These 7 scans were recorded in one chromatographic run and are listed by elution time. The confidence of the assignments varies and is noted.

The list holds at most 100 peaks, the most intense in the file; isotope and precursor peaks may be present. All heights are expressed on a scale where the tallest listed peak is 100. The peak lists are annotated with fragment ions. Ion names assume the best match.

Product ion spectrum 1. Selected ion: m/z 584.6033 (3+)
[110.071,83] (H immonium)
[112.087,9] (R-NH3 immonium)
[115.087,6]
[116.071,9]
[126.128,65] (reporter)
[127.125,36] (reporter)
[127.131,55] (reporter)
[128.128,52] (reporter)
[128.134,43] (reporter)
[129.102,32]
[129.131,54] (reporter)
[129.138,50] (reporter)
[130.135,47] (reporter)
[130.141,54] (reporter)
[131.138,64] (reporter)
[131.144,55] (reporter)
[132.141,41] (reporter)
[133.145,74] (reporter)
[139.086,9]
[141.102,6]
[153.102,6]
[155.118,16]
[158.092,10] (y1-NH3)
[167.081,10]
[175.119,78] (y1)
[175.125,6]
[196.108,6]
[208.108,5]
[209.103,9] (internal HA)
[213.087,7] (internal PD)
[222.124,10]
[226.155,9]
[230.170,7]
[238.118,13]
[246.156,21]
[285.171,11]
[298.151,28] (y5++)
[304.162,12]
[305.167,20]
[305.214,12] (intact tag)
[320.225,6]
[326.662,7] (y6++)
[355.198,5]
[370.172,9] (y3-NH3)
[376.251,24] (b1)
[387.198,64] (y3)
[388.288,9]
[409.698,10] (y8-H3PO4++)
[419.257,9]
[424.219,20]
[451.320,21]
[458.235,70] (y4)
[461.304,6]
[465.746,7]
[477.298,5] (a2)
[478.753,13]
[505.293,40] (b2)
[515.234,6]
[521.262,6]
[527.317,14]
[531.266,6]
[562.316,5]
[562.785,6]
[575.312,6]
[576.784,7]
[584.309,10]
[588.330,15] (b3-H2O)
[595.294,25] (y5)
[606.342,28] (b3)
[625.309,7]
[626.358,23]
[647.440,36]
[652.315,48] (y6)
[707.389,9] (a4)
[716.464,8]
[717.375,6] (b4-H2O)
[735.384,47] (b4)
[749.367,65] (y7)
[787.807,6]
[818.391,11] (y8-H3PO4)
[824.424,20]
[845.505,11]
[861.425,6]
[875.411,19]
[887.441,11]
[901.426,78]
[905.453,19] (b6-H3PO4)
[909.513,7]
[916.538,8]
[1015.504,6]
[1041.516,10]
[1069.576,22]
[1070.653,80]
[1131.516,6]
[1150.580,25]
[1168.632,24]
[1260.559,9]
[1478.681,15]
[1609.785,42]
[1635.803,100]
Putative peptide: (+304.21)-AETETS(+79.97)PGHAPDR 0.99

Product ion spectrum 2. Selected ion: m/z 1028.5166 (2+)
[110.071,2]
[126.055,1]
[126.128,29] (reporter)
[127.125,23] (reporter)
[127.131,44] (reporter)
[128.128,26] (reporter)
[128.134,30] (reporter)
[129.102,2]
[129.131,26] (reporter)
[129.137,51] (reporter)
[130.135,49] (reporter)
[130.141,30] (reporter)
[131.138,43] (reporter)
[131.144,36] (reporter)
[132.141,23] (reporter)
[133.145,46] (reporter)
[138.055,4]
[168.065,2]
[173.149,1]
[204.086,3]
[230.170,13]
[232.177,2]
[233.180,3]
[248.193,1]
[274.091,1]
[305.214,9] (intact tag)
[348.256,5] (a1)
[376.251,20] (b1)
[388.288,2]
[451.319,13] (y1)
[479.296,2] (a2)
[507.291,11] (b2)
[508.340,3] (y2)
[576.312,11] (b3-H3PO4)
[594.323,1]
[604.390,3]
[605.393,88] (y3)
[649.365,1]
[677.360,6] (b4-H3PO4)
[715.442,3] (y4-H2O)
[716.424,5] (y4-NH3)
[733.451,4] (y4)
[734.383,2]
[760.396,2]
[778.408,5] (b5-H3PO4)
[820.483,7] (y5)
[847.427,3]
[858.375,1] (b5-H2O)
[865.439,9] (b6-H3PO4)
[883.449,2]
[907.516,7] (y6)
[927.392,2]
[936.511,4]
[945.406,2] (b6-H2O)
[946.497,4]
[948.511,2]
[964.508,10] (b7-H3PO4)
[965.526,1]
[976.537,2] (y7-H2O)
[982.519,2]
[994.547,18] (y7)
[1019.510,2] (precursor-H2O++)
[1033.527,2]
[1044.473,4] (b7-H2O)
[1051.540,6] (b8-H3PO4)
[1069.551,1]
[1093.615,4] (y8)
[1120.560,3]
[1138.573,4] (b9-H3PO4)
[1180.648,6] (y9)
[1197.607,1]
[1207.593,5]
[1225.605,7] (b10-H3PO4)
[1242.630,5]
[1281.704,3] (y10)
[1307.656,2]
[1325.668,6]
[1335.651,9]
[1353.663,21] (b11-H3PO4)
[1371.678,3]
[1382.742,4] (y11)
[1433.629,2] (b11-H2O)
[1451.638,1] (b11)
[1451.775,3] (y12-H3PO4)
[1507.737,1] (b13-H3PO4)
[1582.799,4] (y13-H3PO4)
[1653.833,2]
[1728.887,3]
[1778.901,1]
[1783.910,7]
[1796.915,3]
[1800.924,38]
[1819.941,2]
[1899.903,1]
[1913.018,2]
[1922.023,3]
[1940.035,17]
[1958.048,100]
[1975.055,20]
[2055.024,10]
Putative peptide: (+304.21)-AMS(+79.97)TTSVSSSQPGK(+304.21) 0.85; or (+304.21)-AMST(+79.97)TSVSSSQPGK(+304.21) 0.15
The doubt is over which residue is modified.

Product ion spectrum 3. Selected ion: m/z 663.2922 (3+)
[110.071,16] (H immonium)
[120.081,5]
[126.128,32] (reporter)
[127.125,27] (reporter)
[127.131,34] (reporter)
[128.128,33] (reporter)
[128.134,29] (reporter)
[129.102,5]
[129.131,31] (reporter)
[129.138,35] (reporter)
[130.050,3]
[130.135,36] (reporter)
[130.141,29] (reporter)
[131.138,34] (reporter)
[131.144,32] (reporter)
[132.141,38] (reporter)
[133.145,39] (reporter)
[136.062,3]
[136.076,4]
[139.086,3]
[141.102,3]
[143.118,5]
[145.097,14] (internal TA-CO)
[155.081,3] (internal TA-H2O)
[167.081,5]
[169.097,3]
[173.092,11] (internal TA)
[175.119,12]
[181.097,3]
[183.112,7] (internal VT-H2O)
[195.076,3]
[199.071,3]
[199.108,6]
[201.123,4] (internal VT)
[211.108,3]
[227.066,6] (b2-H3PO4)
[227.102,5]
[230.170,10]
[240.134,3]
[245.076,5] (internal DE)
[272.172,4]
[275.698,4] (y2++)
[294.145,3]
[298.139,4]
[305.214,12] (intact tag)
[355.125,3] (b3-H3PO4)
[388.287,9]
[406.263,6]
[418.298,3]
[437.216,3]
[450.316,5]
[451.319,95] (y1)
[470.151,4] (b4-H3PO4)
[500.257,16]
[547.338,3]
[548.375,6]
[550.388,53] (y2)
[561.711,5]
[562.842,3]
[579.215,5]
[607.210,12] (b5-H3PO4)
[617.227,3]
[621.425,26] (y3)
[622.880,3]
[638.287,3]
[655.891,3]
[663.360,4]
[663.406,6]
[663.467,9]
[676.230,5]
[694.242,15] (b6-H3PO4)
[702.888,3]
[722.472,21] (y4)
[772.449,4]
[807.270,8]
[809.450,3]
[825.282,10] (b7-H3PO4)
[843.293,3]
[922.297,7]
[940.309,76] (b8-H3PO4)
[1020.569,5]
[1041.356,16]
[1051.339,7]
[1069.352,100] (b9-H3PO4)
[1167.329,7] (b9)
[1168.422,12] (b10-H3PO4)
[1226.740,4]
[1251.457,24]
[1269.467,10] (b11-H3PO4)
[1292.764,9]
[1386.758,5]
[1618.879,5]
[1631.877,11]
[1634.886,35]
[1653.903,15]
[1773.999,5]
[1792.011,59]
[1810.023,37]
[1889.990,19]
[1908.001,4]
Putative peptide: (+42.01)-S(+79.97)DQDHSMDEVTAVK(+304.21) 0.80; or (+42.01)-SDQDHS(+79.97)MDEVTAVK(+304.21) 0.15
The doubt is over which residue is modified.

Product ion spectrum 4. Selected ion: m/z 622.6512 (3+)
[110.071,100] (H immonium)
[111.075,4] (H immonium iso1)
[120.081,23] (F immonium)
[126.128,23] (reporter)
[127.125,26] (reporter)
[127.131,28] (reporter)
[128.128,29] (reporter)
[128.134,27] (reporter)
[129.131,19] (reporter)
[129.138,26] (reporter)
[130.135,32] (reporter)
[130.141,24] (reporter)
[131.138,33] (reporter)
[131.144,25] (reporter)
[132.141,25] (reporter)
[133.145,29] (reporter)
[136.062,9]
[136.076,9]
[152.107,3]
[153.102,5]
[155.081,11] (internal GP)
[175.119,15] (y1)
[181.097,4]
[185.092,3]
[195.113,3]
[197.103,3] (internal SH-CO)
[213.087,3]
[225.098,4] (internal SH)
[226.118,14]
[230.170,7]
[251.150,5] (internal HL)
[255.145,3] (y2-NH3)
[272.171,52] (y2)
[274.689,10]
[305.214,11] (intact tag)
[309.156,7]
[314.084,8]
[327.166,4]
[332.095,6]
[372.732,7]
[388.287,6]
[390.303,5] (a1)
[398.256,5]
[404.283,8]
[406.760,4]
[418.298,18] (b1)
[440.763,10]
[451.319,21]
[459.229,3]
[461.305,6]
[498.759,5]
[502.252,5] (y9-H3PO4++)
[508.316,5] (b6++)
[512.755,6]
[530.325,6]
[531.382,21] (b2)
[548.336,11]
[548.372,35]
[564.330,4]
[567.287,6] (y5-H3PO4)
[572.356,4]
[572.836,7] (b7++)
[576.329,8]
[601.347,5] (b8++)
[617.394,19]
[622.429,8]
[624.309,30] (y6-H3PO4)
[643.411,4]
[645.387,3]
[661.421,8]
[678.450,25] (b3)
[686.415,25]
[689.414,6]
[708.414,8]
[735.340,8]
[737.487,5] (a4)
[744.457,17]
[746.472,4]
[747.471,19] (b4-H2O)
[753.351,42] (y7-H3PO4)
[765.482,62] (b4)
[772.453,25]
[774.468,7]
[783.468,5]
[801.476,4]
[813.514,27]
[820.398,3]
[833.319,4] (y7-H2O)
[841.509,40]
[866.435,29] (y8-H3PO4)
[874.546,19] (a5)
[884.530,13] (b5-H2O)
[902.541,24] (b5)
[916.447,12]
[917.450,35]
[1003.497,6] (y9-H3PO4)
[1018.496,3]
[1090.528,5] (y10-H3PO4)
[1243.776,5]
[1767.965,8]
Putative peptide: (+304.21)-LLFSHLEGPES(+79.97)PR 0.99

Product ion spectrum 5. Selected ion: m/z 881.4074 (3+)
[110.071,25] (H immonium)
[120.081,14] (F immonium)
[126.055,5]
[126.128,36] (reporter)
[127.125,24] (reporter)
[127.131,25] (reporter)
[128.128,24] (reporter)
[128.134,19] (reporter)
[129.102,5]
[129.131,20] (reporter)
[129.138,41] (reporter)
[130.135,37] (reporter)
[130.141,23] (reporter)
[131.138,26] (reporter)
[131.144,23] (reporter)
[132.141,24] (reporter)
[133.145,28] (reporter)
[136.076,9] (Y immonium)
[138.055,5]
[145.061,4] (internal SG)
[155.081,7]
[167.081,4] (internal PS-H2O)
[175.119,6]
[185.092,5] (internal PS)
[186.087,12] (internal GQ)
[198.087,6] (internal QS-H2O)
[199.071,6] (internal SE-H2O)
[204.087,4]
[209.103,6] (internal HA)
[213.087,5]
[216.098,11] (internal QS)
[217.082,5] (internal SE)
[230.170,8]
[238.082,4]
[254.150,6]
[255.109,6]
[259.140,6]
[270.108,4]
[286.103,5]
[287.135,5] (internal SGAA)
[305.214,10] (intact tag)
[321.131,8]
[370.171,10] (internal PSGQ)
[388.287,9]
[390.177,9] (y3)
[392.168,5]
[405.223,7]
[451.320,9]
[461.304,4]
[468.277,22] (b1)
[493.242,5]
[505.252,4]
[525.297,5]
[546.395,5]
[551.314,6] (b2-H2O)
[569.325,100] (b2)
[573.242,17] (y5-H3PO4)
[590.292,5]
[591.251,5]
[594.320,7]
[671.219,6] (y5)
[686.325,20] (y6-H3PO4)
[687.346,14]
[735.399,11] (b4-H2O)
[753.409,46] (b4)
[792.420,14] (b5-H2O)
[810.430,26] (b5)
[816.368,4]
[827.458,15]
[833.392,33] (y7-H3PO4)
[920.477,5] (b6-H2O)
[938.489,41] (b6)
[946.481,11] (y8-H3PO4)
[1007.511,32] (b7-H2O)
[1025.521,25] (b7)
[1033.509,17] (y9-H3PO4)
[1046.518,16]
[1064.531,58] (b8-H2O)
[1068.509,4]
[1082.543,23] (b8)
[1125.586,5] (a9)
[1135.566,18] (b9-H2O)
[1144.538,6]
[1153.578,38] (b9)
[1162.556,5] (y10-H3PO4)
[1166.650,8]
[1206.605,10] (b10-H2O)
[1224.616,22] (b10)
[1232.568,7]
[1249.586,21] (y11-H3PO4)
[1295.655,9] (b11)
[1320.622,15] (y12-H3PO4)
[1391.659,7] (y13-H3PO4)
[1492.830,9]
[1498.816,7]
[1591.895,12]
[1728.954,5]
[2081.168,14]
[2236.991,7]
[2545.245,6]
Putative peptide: (+304.21)-YTPSGQSGAAASESLFIS(+79.97)NHAY 0.99

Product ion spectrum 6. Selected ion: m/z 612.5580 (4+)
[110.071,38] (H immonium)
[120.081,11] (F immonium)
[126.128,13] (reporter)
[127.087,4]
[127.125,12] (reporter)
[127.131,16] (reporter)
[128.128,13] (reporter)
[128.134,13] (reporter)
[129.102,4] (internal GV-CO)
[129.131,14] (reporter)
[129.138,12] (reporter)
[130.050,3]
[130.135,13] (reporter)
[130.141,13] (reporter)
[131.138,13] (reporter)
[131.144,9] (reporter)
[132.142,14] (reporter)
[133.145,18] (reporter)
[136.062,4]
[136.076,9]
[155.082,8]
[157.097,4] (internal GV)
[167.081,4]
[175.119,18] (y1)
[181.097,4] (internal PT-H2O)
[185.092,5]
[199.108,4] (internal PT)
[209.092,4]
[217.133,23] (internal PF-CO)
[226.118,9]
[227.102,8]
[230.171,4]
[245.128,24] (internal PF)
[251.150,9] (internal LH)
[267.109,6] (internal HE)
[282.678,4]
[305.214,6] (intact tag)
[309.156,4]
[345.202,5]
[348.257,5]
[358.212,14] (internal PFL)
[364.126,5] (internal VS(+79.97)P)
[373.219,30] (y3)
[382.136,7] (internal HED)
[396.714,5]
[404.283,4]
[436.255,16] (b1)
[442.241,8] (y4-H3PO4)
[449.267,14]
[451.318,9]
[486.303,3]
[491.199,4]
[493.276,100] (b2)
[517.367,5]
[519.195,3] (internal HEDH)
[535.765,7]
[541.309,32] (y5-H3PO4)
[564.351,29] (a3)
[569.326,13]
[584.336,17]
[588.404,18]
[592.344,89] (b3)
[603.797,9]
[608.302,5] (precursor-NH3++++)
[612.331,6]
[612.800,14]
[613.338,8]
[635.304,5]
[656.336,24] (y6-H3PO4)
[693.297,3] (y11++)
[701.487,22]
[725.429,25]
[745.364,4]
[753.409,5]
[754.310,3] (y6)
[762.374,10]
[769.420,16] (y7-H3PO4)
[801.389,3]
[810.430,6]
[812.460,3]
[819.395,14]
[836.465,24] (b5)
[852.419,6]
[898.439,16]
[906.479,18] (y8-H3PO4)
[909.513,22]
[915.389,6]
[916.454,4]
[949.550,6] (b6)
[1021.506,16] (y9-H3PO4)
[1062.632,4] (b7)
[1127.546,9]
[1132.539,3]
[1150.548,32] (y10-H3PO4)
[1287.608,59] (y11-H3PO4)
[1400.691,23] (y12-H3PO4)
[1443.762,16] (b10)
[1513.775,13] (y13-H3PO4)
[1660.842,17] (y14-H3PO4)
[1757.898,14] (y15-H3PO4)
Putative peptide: (+304.21)-MGVPFLLHEDHLDVS(+79.97)PTR 0.99

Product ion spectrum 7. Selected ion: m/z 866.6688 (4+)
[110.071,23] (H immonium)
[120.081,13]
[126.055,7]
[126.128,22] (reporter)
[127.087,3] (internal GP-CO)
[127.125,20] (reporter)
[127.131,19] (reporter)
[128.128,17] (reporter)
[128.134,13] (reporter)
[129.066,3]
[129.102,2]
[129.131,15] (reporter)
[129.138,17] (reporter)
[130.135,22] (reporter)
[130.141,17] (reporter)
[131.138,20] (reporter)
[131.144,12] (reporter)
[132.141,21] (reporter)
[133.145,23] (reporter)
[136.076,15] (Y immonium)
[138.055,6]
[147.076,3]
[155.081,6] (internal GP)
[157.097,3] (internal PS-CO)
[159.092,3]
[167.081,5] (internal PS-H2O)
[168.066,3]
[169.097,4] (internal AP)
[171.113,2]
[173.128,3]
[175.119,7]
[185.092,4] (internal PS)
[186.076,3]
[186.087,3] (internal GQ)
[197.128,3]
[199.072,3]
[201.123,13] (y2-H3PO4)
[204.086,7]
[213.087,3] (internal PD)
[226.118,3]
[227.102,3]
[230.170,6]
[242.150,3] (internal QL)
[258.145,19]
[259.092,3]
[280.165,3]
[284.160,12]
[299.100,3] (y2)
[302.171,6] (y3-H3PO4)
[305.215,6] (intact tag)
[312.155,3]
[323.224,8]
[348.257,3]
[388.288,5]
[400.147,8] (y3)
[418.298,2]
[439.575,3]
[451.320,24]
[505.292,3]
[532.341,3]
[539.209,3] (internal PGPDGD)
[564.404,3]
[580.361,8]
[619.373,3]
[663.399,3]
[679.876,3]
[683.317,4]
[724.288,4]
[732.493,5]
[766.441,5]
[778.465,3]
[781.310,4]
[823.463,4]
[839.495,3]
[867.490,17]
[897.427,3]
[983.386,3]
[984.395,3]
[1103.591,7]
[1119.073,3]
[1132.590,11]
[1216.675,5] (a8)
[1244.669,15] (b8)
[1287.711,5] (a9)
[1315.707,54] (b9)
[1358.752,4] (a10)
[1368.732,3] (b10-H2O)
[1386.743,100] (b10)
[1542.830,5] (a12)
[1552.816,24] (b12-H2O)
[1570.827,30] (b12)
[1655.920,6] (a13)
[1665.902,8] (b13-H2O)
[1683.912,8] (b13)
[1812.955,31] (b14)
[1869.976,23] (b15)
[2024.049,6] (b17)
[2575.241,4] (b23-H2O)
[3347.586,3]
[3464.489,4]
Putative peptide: (+304.21)-RPSHEGYLAAPSLEGPGPDGDGQMQLVTS(+79.97)L 0.90

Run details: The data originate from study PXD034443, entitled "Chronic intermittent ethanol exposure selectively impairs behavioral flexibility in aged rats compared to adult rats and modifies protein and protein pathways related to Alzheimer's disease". The sample was prepared from Rattus norvegicus. Conditions of this sample: material: hippocampus; time: young adult (8 weeks old at start); extract: phosphopeptide enrichment; tmt mix: ethanol gavage and water gavage rats; fraction: 3. Proteins were digested with trypsin. Note that the instrument was Q Exactive HF.